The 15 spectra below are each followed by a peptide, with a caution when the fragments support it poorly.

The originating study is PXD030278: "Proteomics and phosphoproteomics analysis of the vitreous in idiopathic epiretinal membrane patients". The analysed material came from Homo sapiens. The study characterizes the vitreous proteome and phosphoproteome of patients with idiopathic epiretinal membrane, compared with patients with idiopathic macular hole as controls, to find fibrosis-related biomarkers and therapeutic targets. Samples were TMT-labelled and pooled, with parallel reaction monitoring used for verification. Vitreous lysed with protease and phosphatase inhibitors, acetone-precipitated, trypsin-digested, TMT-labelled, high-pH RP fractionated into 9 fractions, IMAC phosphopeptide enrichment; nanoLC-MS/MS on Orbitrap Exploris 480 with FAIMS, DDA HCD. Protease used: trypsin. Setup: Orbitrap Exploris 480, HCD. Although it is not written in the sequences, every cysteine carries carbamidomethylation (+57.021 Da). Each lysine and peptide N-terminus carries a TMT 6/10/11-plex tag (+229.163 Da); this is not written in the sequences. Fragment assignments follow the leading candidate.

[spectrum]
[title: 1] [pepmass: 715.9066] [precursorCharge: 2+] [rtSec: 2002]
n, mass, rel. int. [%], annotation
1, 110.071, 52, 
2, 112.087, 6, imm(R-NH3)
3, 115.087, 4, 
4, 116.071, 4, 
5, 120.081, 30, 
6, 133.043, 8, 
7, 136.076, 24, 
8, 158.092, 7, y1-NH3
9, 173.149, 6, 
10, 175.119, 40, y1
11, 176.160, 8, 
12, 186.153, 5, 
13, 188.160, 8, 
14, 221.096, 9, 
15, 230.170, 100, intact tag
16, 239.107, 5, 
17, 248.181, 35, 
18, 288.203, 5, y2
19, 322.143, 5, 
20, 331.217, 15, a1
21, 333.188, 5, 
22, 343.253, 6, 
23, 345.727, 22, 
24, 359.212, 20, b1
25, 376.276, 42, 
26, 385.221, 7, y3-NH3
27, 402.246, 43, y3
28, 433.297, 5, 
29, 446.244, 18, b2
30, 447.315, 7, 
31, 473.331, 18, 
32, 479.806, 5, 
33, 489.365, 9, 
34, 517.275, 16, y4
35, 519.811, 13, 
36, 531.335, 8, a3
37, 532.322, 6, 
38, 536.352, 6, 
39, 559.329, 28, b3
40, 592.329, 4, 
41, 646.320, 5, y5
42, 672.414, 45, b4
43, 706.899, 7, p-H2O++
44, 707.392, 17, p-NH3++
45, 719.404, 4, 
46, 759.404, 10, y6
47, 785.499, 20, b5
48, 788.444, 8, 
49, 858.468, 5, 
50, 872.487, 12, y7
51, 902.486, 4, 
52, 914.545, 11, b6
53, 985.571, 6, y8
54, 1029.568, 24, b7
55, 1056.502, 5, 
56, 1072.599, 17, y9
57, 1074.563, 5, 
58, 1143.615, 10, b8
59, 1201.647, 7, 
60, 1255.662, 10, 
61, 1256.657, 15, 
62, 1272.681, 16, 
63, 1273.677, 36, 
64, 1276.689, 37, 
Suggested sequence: ESLLLEDNIR
Match probability: 99%
Runners-up: none found

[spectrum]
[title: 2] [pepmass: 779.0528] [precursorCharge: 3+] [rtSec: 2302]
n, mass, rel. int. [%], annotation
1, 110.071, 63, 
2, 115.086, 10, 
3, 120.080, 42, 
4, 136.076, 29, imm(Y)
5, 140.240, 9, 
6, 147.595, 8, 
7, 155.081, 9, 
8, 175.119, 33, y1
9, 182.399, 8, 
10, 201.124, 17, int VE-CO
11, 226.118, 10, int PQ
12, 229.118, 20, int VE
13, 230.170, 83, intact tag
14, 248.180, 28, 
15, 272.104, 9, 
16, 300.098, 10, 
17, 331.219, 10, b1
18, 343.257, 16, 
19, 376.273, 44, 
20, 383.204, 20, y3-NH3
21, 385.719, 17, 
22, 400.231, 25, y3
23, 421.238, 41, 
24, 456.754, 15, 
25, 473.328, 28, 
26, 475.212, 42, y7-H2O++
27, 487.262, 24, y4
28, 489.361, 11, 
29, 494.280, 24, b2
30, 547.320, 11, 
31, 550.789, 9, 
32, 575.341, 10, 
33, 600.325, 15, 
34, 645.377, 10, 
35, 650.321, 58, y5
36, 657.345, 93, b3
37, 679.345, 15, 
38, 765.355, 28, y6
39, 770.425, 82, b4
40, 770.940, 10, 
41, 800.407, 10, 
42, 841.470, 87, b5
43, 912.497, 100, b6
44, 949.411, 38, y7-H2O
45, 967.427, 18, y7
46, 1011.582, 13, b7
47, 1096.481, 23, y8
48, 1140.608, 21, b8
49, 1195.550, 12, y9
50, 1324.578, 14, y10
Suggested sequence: TYYIAAVEVEW(ox)DYSPQR
Match probability: 90%
Runners-up: none found

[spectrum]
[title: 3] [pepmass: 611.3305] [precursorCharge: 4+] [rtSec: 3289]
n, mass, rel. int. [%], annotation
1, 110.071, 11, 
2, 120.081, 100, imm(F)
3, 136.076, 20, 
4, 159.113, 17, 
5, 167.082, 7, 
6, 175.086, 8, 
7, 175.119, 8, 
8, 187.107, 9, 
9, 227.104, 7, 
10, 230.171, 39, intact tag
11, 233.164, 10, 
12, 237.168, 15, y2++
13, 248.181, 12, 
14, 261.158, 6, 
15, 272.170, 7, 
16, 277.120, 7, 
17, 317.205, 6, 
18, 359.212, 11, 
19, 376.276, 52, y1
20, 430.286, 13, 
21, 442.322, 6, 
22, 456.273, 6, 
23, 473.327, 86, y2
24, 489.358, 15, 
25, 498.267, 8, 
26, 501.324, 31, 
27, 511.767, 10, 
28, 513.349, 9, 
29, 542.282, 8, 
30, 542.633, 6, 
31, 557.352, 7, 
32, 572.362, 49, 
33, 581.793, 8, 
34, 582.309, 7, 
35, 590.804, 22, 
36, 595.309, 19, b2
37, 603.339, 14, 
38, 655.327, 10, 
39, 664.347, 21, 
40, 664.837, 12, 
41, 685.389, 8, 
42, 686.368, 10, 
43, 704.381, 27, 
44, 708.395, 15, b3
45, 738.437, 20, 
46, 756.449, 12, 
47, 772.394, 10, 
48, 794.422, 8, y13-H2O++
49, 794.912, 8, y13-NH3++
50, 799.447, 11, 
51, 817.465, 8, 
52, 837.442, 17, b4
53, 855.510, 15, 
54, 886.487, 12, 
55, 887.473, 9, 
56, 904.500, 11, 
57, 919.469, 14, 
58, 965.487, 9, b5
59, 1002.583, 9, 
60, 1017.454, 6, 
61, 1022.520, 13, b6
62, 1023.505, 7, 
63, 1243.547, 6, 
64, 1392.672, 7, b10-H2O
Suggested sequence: FW(diox)LEQGVDSSVFEALPK
Match probability: 40%
Runners-up: none found

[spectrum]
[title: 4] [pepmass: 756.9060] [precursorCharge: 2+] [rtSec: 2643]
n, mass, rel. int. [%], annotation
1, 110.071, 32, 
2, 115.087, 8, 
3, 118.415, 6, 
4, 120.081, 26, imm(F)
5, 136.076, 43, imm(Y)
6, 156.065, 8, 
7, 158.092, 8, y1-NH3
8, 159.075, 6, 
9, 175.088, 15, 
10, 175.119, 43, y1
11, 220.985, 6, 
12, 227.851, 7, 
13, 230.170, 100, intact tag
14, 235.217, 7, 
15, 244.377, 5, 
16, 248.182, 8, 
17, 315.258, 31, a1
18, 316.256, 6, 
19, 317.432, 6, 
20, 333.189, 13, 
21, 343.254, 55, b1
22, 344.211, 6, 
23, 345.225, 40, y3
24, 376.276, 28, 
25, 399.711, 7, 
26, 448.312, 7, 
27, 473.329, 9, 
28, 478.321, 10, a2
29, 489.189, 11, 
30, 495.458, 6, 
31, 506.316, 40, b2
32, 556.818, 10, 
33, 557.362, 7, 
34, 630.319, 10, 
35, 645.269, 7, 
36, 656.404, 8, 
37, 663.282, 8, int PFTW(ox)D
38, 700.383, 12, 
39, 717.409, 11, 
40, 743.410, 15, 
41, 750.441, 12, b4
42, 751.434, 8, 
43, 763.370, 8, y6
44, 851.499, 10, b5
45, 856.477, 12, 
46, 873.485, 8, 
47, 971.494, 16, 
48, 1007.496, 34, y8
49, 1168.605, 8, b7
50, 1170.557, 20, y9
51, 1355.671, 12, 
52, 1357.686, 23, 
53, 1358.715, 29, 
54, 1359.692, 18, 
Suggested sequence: LYPFTW(ox)DAVR
Match probability: 75%
Runners-up: none found

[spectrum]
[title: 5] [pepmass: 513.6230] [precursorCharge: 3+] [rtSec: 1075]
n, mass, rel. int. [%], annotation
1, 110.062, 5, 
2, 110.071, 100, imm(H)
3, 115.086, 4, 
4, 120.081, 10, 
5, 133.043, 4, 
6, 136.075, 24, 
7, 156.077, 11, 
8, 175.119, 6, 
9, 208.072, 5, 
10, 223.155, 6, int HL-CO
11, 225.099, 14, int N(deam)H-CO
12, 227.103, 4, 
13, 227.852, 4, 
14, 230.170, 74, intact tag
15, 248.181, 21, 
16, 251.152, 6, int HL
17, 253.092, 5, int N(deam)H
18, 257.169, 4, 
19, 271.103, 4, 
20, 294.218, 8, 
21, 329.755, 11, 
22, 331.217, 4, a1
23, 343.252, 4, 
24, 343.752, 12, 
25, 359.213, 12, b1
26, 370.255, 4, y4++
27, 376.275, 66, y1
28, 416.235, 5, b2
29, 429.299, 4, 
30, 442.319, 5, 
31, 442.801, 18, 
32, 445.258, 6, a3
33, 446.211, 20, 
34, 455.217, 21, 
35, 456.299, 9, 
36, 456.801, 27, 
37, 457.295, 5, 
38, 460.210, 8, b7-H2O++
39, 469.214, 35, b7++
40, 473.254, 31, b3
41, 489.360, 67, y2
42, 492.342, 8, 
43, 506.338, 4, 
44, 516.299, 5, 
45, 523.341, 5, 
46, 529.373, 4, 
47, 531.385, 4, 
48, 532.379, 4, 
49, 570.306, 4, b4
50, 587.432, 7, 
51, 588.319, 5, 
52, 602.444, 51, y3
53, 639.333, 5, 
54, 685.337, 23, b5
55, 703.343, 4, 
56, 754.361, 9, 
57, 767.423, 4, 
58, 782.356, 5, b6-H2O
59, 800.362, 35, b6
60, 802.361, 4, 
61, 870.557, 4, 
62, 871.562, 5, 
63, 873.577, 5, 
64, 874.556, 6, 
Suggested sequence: EGGPN(deam)N(deam)HLLK
Match probability: 99%
Runners-up: none found

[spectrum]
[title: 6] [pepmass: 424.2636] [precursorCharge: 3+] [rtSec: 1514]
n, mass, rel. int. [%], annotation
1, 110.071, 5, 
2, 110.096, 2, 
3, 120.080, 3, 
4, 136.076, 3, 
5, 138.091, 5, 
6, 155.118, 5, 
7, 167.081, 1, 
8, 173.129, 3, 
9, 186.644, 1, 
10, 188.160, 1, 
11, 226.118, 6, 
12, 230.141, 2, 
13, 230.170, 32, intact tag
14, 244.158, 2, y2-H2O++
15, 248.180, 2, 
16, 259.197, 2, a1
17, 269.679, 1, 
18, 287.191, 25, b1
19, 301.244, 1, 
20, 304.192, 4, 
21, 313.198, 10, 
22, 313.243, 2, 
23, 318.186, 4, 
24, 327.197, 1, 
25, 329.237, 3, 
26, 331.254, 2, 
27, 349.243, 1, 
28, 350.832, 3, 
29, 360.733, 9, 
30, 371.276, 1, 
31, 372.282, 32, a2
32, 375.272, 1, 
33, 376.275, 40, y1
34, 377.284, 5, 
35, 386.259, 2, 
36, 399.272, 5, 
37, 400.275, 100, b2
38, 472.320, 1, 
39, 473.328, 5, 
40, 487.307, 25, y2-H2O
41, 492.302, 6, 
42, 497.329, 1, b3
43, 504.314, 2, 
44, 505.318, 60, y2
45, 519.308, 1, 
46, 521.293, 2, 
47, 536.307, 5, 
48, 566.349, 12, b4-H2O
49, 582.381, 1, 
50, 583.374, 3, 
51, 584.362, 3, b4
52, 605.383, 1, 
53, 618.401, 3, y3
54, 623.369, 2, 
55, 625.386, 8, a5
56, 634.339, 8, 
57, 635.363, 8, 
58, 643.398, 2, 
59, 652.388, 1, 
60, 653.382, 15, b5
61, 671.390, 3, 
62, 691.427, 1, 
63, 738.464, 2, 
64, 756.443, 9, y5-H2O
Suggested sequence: GLPSS(-h2o)IEK
Match probability: 75%
Runners-up: GLPS(-h2o)SIEK 15%
Same sequence; the site is what is uncertain.

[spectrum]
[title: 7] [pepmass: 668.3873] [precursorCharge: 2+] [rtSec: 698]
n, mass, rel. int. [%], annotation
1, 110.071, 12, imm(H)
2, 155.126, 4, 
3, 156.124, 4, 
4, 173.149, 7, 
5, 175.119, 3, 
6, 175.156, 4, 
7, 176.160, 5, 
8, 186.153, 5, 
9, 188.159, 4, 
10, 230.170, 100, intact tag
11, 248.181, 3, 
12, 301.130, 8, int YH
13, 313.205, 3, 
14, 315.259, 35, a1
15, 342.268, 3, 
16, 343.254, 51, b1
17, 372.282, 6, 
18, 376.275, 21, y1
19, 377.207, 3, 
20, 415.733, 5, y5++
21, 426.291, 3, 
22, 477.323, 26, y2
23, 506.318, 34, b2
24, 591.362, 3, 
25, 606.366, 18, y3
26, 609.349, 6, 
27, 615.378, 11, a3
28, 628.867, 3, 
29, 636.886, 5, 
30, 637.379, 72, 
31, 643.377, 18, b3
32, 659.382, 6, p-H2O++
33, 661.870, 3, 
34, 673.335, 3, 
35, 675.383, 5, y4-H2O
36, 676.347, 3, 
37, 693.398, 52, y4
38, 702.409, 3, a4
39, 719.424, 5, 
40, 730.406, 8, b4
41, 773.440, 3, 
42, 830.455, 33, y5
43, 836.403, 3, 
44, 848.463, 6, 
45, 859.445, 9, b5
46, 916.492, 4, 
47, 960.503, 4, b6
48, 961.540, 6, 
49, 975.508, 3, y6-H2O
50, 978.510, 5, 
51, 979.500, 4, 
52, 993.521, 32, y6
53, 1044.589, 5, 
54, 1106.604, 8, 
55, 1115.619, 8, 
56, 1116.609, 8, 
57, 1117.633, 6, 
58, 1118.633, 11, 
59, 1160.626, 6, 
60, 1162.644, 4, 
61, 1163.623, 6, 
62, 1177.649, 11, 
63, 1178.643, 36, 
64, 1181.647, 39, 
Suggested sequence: IYHSETK
Match probability: 99%
Runners-up: none found

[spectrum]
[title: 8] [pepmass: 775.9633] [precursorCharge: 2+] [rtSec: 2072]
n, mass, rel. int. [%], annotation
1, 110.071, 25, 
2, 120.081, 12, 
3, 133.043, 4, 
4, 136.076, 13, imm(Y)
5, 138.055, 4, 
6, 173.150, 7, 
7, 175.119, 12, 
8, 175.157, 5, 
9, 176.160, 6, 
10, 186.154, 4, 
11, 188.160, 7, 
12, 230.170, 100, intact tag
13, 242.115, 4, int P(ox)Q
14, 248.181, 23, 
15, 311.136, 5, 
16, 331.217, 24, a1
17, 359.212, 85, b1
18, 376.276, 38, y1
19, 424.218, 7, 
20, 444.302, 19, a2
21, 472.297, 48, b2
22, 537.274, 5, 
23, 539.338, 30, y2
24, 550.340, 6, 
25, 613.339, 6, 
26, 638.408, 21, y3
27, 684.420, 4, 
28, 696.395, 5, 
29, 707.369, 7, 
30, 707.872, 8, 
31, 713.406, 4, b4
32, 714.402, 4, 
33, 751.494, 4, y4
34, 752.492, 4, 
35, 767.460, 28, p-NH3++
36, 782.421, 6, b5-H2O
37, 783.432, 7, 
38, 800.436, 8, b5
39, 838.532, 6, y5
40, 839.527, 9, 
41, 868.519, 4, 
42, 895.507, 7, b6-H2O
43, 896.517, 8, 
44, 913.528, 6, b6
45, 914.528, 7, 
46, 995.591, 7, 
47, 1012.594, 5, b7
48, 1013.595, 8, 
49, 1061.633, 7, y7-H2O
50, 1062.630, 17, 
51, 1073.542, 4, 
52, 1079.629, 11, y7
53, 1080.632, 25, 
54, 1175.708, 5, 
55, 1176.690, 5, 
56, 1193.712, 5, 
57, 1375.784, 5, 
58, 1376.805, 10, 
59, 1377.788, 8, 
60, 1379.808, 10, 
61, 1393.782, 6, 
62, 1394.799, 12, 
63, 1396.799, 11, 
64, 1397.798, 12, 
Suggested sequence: ELP(ox)QSIVYK
Match probability: 75%
Runners-up: none found

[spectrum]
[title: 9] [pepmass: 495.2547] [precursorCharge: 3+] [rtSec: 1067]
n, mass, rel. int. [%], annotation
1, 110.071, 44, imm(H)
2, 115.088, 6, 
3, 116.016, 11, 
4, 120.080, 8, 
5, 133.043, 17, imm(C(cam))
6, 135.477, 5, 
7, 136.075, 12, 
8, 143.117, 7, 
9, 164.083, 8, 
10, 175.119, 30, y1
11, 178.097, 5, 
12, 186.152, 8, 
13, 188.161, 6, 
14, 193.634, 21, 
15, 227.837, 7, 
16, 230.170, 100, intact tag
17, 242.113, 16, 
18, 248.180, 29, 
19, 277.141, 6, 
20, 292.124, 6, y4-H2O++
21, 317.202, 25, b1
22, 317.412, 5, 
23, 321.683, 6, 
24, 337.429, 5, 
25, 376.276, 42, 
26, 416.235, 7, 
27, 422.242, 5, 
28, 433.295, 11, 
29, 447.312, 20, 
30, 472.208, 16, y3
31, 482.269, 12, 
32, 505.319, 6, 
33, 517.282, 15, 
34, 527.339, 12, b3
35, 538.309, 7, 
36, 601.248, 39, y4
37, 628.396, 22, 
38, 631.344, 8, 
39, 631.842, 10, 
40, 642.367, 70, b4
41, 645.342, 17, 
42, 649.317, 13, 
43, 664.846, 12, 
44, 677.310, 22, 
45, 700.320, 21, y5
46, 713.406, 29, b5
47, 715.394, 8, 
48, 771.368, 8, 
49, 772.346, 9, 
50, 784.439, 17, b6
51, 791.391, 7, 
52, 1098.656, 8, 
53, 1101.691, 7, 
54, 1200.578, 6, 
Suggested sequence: SPLDAAVECHR
Match probability: 99%
Runners-up: none found

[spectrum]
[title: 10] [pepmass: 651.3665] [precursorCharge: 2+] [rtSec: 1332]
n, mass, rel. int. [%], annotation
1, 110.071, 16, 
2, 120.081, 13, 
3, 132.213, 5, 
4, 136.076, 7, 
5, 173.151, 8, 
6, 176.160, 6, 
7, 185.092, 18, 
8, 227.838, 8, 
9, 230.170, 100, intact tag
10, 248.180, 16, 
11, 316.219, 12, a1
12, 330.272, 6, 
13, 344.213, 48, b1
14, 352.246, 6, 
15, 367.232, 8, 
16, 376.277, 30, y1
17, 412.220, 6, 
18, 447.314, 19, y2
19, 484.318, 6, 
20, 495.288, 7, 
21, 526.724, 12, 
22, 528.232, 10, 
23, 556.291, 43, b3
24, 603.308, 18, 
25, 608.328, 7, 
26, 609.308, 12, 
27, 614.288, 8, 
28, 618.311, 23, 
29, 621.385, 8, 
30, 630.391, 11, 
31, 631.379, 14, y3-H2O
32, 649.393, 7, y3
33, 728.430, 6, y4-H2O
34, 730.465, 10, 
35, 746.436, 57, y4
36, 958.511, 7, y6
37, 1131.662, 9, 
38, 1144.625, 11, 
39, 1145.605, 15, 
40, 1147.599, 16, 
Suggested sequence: NPDPW(ox)AK
Match probability: 70%
Runners-up: NPDP(ox)WAK 5%
Same sequence; the site is what is uncertain.

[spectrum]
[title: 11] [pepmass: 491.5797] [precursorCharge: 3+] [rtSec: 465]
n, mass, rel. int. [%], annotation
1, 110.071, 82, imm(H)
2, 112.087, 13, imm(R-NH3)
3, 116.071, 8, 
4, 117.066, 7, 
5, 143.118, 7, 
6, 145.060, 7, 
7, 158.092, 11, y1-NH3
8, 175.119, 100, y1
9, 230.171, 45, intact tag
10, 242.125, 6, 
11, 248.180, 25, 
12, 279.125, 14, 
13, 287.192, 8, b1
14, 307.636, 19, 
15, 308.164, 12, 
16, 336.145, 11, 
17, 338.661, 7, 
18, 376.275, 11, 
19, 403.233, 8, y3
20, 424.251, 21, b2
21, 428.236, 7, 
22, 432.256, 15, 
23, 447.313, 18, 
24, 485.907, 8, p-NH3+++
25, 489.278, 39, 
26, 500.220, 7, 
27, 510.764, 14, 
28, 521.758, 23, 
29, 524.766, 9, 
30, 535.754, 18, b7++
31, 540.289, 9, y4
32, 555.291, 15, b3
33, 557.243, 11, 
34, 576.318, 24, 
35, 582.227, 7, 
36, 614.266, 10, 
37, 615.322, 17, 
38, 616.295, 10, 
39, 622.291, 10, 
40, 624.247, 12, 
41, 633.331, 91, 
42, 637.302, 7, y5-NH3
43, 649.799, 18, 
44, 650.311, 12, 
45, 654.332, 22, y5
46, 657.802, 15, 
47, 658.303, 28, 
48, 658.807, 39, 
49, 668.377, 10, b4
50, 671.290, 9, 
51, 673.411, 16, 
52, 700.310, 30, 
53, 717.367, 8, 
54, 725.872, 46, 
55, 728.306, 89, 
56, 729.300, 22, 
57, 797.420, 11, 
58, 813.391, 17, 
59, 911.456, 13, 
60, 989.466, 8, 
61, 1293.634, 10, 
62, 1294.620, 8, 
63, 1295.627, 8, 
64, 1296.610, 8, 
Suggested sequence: GHMLENHVER and a sodium ion in place of a proton (+21.982 Da), position not fixed by the fragments
Match probability: 90%
Runners-up: none found

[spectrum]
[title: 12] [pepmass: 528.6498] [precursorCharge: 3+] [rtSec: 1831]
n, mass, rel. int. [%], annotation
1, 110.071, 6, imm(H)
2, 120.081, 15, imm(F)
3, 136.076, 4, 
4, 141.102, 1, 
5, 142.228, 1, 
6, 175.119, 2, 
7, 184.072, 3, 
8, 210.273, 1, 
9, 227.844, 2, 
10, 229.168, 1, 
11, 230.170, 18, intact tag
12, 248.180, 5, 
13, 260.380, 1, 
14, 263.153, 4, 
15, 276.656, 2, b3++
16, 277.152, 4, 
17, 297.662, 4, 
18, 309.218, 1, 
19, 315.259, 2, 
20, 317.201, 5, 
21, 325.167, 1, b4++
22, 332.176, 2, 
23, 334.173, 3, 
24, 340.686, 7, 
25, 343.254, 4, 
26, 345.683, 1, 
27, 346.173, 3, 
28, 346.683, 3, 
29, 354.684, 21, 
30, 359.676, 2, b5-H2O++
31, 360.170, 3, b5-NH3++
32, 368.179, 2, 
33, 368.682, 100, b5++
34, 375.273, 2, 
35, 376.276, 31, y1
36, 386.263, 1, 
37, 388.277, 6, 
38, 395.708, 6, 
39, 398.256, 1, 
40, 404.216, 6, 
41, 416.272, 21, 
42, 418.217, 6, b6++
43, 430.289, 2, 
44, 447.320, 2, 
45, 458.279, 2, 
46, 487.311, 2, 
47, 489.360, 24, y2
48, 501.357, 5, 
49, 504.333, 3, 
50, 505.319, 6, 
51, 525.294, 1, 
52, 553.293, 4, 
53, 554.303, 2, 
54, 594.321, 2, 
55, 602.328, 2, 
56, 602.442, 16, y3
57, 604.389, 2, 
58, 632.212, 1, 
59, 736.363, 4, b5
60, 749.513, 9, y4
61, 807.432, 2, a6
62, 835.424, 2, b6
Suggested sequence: QGHN(-nh3)SVFLIK
Match probability: 60%
Runners-up: Q(-nh3)GHNSVFLIK 15%
Same sequence; the site is what is uncertain.

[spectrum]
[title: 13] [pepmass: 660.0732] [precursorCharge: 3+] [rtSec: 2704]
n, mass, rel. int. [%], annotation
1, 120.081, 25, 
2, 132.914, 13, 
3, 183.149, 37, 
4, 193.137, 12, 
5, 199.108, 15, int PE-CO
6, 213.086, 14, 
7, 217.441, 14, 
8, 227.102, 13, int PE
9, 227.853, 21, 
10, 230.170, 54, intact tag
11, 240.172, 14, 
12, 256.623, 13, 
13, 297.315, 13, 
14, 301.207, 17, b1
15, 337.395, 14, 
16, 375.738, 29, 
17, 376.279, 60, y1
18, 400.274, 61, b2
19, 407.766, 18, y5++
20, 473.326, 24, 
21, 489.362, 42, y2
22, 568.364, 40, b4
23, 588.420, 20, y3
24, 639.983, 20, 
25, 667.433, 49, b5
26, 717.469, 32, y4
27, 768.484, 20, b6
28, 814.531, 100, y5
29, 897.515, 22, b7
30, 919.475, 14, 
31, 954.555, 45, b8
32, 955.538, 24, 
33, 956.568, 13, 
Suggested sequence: AVPAVTEGPIPEVLK
Match probability: 99%
Runners-up: none found

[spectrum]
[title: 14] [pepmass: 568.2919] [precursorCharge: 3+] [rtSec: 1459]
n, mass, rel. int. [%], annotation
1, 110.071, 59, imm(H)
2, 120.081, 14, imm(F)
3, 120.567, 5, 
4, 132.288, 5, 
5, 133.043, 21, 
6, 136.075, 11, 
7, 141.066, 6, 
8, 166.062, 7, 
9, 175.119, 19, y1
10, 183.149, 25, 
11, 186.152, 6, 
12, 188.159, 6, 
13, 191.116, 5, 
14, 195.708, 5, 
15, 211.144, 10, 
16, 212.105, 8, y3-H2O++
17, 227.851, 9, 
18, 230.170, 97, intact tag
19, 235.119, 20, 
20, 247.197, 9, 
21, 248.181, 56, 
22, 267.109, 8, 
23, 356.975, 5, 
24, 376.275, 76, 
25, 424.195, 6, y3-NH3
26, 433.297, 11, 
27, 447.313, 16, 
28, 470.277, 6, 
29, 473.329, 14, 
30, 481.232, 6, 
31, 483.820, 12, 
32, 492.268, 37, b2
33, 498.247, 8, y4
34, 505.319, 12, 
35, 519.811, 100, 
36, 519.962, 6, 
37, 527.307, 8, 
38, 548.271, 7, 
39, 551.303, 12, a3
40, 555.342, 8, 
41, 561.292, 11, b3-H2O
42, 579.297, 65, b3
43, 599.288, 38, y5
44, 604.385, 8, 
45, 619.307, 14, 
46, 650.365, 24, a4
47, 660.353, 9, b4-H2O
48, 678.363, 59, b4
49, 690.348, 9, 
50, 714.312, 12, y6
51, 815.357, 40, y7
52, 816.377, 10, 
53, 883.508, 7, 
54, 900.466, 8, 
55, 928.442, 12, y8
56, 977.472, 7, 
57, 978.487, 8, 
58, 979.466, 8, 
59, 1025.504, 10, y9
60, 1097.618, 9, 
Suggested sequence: FN(deam)SVPLTDTGHER
Match probability: 98%
Runners-up: none found

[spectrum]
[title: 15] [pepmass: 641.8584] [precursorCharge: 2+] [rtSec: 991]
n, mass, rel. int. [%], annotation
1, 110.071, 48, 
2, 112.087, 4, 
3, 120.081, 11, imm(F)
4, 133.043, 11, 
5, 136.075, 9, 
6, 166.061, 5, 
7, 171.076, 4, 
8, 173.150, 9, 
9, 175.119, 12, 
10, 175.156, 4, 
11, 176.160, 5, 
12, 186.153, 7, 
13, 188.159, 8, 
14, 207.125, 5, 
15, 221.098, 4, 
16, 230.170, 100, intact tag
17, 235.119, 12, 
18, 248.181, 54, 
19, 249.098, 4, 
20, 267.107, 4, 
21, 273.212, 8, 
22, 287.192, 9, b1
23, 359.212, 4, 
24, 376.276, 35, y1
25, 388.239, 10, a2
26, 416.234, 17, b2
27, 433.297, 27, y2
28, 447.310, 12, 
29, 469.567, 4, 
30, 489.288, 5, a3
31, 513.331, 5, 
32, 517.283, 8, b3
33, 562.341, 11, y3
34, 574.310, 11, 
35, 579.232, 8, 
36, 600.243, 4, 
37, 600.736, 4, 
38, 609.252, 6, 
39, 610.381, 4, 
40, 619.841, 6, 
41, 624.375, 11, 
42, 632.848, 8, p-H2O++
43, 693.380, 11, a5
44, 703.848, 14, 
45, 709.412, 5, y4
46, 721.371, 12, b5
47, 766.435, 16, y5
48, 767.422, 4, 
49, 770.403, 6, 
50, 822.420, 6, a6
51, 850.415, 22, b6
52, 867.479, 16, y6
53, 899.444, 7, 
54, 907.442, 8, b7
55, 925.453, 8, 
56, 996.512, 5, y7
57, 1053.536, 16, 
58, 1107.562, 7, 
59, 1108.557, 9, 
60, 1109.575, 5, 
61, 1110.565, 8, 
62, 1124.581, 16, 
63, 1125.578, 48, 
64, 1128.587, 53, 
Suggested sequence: GETGFQ(deam)GK
Match probability: 99%
Runners-up: none found